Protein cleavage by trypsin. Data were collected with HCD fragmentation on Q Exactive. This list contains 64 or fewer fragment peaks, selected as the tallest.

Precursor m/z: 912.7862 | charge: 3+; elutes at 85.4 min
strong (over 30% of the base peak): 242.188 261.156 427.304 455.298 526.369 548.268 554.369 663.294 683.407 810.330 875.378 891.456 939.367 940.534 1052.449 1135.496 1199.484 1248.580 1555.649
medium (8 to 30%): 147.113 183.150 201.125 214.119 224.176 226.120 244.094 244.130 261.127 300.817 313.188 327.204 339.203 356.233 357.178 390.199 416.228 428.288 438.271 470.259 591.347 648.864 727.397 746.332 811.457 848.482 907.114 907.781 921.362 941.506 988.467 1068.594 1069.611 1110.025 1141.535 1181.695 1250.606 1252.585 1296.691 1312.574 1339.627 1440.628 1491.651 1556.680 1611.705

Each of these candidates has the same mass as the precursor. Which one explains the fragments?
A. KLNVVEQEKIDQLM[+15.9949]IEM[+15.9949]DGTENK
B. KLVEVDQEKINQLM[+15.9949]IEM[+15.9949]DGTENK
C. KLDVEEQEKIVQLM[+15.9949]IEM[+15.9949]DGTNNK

Option A. The b and y ion matches total 24 for A, 15 for B and 3 for C.

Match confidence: confident, 99%
Peaks accounted for: 147.113 y1, 214.119 internal NV, 224.176 b2-H2O, 242.188 b2, 244.094 internal DQ, 244.130 y2-NH3, 261.127 internal LM[+15.9949], 261.156 y2, 313.188 internal NVV, 327.204 internal LNV, 339.203 b3-NH3, 356.233 b3, 357.178 internal VEQ, 390.199 y3, 427.304 a4, 438.271 b4-NH3, 455.298 b4, 470.259 internal IDQL, 526.369 a5, 548.268 y5, 554.369 b5, 591.347 b10^2+, 648.864 b11^2+, 663.294 y6, 683.407 b6, 746.332 y7-CH4SO, 810.330 y7, 811.457 b7, 875.378 y8-CH4SO, 891.456 p-CH4SO^3+, 907.114 p-NH3^3+, 921.362 y8-H2O, 939.367 y8, 1052.449 y9, 1068.594 b9, 1135.496 y10-CH4SO, 1141.535 y19^2+, 1181.695 b10, 1199.484 y10, 1248.580 y11-CH4SO, 1296.691 b11, 1312.574 y11, 1440.628 y12, 1555.649 y13